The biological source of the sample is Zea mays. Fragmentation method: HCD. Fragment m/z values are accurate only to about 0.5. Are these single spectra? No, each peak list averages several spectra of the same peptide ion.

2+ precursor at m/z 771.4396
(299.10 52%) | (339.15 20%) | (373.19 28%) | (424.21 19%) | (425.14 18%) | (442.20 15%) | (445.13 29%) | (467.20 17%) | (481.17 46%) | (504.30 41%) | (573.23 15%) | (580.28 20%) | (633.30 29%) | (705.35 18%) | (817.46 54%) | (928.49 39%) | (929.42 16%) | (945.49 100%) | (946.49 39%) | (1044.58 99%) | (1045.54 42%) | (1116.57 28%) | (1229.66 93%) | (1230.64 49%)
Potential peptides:
  GAALNAVQIAEMLLK 0.99
Modified residues: none; Elemental formula: C68H120N18O20S; Calculated monoisotopic mass: 1540.8647 Da; Order not shown by the fragments: G1-L4, N5-A6, I9-A10, L13-K15
Peak identities: 373.19 is y(3), 504.30 is y(4), 633.30 is y(5), 817.46 is y(7), 945.49 is y(8), 1044.58 is y(9), 1229.66 is y(11), 928.49 is y(8)-NH3, 481.17 is b(6)-NH3, 580.28 is b(7)-NH3, 929.42 is y(8)-NH3 isotope, 946.49 is y(8) isotope, 1045.54 is y(9) isotope, 1230.64 is y(11) isotope